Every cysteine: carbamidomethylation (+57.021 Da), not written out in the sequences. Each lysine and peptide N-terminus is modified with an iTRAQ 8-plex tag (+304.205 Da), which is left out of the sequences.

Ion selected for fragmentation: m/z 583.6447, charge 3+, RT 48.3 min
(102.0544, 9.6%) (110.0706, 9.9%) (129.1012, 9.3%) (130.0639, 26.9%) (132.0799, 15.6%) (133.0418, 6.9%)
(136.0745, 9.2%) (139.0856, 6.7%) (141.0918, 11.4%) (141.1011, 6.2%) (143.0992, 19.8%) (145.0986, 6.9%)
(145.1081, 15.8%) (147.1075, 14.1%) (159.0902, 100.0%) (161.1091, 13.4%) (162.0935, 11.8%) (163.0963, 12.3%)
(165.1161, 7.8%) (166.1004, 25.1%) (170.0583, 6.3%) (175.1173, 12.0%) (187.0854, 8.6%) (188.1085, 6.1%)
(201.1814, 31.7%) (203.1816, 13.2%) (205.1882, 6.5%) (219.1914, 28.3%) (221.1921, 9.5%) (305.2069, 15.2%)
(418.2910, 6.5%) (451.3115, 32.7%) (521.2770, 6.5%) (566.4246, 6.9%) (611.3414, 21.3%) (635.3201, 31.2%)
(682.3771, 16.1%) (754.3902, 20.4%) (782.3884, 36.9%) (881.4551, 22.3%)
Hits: {"SEGGFVWACK": "almost certain"}
Modified residues: only the fixed ones | Calculated monoisotopic mass: 1747.9177 Da | Precursor mass error: -3.1 ppm | Intensity explained: 47% | Backbone bonds with an ion: 7 of 9 | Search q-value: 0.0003
Matched peaks:
Imm-E 102.0544
Imm-C(cam) 133.0418
Imm-W 159.0902
whole tag 305.2069
y1 451.3115
b2 521.2770
y2 611.3414
b4 635.3201
y3 682.3771
a5 754.3902
b5 782.3884
b6 881.4551

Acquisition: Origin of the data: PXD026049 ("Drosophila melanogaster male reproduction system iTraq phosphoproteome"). Origin (species): Drosophila melanogaster. The sample: material: male reproductive system (testis, accessory gland, ejaculatory duct, ejaculatory bulb); extract: TiO2 phosphopeptide enrichment; mixed conditions: Wolbachia wMel-infected and uninfected males, 3 replicates each. Proteins were subjected to digestion with trypsin. The peptide ions were fragmented by HCD; the mass spectrometer was Q Exactive HF.